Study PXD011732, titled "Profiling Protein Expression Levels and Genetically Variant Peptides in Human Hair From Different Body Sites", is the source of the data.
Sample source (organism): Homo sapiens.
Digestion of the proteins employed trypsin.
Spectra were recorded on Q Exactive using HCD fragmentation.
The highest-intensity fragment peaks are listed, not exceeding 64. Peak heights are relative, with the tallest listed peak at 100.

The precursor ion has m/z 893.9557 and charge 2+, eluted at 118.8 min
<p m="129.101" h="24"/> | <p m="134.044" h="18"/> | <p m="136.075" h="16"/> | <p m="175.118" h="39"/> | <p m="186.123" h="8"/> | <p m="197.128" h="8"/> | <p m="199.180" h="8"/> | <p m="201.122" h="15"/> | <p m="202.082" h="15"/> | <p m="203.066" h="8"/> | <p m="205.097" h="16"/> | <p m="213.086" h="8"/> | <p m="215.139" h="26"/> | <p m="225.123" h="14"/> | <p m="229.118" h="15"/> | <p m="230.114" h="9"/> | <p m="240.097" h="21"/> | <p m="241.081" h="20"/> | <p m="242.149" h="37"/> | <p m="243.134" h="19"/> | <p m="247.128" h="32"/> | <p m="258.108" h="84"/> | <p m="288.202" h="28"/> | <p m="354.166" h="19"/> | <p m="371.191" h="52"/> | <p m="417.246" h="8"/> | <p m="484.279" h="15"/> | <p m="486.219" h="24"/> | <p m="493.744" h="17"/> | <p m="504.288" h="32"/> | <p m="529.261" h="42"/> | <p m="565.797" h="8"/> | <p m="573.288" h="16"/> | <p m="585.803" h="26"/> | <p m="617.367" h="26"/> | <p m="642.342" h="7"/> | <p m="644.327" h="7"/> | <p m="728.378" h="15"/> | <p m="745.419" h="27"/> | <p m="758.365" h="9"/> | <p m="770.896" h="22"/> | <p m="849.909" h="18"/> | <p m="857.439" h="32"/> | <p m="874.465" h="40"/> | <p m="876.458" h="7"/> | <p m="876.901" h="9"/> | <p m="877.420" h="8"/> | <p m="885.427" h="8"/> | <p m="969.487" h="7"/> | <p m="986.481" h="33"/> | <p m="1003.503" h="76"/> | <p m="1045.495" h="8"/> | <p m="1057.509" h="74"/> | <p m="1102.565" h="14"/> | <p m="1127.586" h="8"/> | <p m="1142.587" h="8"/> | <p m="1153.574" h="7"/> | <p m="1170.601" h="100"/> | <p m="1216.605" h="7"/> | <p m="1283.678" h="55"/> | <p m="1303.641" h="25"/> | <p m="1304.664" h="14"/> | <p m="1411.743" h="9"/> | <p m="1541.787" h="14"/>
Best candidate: KSDLEANVEALIQEID (99%)
PTMs: none
Error: -1.6 ppm
Bonds covered: 11 of 15
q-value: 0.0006
Precursor neutral mass: 1785.897 Da
Assigned peaks:
y1	134.044
y2	247.128
b5	573.288
b6	644.327
b7	758.365
b8	857.439
b9	986.481
b9++	493.744
b10	1057.509
b10++	529.261
b11	1170.601
b11++	585.803
b12	1283.678
b12++	642.342
b13	1411.743
b14++	770.896
y2-H2O	229.118
y4-H2O	486.219
b11-NH3	1153.574
int. IQE	371.191
int. LIQE	484.279